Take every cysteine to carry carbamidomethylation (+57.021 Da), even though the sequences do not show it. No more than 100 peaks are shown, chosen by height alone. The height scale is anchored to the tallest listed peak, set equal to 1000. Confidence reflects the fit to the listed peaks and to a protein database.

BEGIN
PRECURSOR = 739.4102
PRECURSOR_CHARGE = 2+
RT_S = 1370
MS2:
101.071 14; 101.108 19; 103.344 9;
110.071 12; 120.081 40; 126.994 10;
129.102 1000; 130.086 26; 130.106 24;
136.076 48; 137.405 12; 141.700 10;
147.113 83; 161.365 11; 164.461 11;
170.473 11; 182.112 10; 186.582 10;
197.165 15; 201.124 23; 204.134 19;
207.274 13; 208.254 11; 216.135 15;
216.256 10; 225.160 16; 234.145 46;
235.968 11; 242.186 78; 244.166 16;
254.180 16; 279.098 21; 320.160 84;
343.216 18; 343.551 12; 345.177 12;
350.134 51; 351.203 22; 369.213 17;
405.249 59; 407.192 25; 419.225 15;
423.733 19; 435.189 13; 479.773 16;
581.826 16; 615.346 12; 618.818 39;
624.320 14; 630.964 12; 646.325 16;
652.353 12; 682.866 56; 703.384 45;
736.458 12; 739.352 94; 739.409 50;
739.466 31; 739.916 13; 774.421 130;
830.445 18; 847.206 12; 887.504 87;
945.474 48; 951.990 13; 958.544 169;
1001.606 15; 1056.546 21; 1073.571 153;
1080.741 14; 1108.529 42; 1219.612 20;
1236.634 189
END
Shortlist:
1. IKYDAIARQGQSK, probability 99%
Formula: C64H108N20O20 | Calculated monoisotopic mass: 1476.8049 Da | Intensity explained: 75% | Backbone bonds with an ion: 10 of 12 | From protein: SNW domain-containing protein 1 (Snw1, Q9CSN1) | Organism: Mus musculus
Labelled peaks: imm. Q = 101.071, imm. K = 101.108, y1-H2O+ = 129.102, y1-NH3+ = 130.086, y1-H2O+ isotope = 130.106, imm. Y = 136.076, y1+ = 147.113, y2-H2O+ = 216.135, b2-NH3+ = 225.160, y2+ = 234.145, b2+ = 242.186, int(YD) = 279.098, y3-NH3+ = 345.177, int(YDA) = 350.134, b3+ = 405.249, int(KYD) = 407.192, y4+ = 419.225, y9++ = 479.773, y11++ = 618.818, y12++ = 682.866, y6+ = 703.384, precursor++ = 739.409, precursor++ isotope = 739.916, y7+ = 774.421, y8+ = 887.504, y9+ = 958.544, y10-NH3+ = 1056.546, y10+ = 1073.571, y11-NH3+ = 1219.612, y11+ = 1236.634

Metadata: Organism: Mus musculus. Sample details: fraction: SAX fraction pH 11. For digestion, trypsin was used. Note that fragmentation was by HCD.